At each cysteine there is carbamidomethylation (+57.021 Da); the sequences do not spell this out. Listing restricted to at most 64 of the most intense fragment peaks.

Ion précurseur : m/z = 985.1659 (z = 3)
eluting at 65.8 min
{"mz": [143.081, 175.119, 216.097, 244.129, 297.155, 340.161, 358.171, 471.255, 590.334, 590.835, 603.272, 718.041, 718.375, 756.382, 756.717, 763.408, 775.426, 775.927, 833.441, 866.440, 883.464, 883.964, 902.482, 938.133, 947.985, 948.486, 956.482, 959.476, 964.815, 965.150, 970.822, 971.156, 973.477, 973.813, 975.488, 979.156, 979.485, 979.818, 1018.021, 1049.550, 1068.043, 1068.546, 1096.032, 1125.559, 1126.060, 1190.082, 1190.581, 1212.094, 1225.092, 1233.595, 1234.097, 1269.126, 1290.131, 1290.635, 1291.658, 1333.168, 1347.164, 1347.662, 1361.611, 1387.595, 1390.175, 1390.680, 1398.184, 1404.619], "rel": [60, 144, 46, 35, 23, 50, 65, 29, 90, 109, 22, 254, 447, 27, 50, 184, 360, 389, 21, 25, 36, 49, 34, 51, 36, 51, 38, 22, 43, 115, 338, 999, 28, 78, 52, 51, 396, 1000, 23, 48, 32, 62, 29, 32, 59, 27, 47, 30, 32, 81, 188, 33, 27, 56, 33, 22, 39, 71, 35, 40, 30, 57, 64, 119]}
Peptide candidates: {"[Carbamyl]-VTNLSEDTRETDLQELFRPFGSISR": "probable, 90%"}
Mods: carbamylation on the N-terminus; Monoisotopic mass: 2952.4577 Da; Cleavages seen: 11 of 24; Neutral mass: 2952.476 Da
What each peak is: 143.08 -> b1 | 175.12 -> y1 | 244.13 -> b2 | 340.16 -> b3-H2O | 358.17 -> b3 | 471.26 -> b4 | 590.33 -> y10^2 | 590.84 -> y10^2 M+1 | 763.41 -> y7 | 775.43 -> y13^2 | 775.93 -> y13^2 M+1 | 883.46 -> y15^2 | 883.96 -> y15^2 M+1 | 902.48 -> y8-NH3 | 947.99 -> y16^2 | 948.49 -> y16^2 M+1 | 979.16 -> p-H2O^3 | 979.49 -> p-NH3^3 | 979.82 -> p-NH3^3 M+1 | 1049.55 -> y9-NH3 | 1068.04 -> y18-NH3^2 | 1068.55 -> y18-NH3^2 M+1 | 1096.03 -> b18^2 | 1125.56 -> y19-NH3^2 | 1126.06 -> y19-NH3^2 M+1 | 1190.08 -> y20-NH3^2 | 1190.58 -> y20-NH3^2 M+1 | 1233.60 -> y21-NH3^2 | 1234.10 -> y21-NH3^2 M+1 | 1290.13 -> b22^2 | 1290.64 -> b22^2 M+1 | 1347.16 -> y23-NH3^2 | 1347.66 -> y23-NH3^2 M+1 | 1387.60 -> b12-NH3 | 1390.18 -> b24^2 | 1390.68 -> b24^2 M+1 | 1404.62 -> b12

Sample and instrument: The sample material stems from Homo sapiens. Sample conditions: clinical group: histologically normal; time: fetal; material: testis; extract: basic reversed-phase peptide fractionation; method: basic reversed-phase fractionation, LTQ Orbitrap Elite; fraction: 14. Protease used: trypsin. Ions fragmented via HCD.